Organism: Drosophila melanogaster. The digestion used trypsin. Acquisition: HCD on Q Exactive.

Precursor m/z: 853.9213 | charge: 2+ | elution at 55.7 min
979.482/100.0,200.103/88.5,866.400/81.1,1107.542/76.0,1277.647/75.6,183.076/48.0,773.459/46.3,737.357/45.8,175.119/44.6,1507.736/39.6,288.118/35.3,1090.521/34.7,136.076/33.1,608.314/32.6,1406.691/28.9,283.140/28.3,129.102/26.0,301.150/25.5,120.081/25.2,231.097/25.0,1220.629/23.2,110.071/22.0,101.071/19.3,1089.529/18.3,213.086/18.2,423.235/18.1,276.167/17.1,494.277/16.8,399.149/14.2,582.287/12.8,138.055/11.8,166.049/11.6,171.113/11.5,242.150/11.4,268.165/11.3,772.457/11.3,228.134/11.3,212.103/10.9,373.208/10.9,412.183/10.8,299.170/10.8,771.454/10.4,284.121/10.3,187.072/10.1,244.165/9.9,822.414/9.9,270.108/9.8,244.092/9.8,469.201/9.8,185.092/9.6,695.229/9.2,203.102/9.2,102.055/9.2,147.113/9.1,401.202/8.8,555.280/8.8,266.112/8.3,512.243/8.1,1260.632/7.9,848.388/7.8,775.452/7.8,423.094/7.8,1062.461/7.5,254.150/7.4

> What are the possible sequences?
{"AQTEGLQLEENAFTR": "near certain"}

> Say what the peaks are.
175.119: y1
276.167: y2
423.235: y3
608.314: y5
737.357: y6
866.400: y7
979.482: y8
1107.542: y9
1220.629: y10
1277.647: y11
1406.691: y12
1507.736: y13
200.103: b2
301.150: b3
848.388: y7-H2O
1089.529: y9-H2O
1090.521: y9-NH3
183.076: b2-NH3
283.140: b3-H2O
284.121: b3-NH3
412.183: b4-H2O
469.201: b5-H2O
582.287: b6-H2O
171.113: internal GL
187.072: internal EG
203.102: internal TE-CO
213.086: internal TE-H2O
231.097: internal TE
242.150: internal LQ
244.092: internal EN
270.108: internal TEG-H2O
288.118: internal TEG
299.170: internal GLQ
401.202: internal TEGL
101.071: imm. Q
102.055: imm. E
120.081: imm. F

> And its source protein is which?
RuvB-like helicase 1 (pont, Q9VH07), residues 379 to 393.

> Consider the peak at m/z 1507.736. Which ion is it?
m/z 1507.736 corresponds to y13, i.e. the last 13 residues (TEGLQLEENAFTR), charge 1+.